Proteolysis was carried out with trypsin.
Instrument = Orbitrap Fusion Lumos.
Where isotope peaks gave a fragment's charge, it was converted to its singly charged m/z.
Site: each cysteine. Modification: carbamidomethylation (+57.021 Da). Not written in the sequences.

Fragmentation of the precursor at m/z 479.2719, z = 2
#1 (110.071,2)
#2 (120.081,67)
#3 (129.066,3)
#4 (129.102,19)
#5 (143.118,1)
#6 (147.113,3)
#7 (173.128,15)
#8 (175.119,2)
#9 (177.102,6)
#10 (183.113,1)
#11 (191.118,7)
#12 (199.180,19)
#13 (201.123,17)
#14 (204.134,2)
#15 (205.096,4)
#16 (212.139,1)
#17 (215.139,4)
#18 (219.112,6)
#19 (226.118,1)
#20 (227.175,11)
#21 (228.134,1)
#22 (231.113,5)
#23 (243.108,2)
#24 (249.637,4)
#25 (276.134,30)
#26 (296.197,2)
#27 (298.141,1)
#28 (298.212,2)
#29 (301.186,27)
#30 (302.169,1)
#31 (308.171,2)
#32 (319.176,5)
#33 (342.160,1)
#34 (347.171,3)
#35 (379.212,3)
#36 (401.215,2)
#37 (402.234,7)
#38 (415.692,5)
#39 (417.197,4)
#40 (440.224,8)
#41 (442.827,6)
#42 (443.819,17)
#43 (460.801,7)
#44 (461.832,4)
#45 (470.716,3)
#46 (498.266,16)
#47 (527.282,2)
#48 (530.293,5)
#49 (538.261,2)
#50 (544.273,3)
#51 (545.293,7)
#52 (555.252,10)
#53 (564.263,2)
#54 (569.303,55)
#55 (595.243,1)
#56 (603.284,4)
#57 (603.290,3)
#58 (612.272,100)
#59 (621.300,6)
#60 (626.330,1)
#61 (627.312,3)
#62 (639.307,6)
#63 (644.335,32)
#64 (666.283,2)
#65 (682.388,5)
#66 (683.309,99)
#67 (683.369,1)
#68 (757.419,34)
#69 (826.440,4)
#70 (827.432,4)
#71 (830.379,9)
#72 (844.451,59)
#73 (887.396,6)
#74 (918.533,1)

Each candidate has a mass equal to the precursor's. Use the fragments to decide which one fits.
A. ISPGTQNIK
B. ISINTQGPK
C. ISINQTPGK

C. How many b and y ions match? 5 for A, 8 for B and 10 for C.

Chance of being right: 0.99
Ion assignments:
mz,ion
147.113,y1
204.134,y2
301.186,y3
402.234,y4
530.293,y5
644.335,y6
757.419,y7
379.212,y7++
844.451,y8
201.123,b2
129.102,y1-H2O
626.330,y6-H2O
627.312,y6-NH3
826.440,y8-H2O
183.113,b2-H2O
296.197,b3-H2O
173.128,a2